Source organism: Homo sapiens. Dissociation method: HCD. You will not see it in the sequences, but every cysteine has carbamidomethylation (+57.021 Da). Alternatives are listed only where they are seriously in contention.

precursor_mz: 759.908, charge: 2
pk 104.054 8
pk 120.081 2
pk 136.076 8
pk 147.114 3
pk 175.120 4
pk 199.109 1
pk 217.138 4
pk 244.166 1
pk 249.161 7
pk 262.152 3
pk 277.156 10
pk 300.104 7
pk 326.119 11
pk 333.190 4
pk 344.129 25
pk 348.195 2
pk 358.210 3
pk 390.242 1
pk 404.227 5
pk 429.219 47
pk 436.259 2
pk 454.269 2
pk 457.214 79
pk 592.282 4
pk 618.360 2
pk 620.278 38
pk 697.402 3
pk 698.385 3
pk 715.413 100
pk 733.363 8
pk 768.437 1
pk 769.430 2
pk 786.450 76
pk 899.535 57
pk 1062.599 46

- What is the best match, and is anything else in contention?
  (pyro)-QTMIYLAPTLAASR, probability 99%

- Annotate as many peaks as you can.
  y7 715.413
b4 457.214
y8 786.450
y9 899.535
a4 429.219
y10 1062.599
b5 620.278
b3 344.129
b3-H2O 326.119
int. IY 277.156
Y immonium 136.076
M immonium 104.054
b6 733.363
int. IY-CO 249.161
y4 404.227
y1 175.120
a5 592.282
y3 333.190
y7-H2O 697.402
y7-NH3 698.385
y7 2+ 358.210
y2 262.152
y8-NH3 769.430
int. YLA 348.195
int. PTLAA 454.269
y6 618.360
int. IYL 390.242
int. PT 199.109
y8-H2O 768.437

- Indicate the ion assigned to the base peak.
  Peak at m/z 715.413, assigned y7: the last 7 residues (PTLAASR), charge 1+.

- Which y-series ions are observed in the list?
  y1, y2, y3, y4, y6, y7, y8, y9 and y10.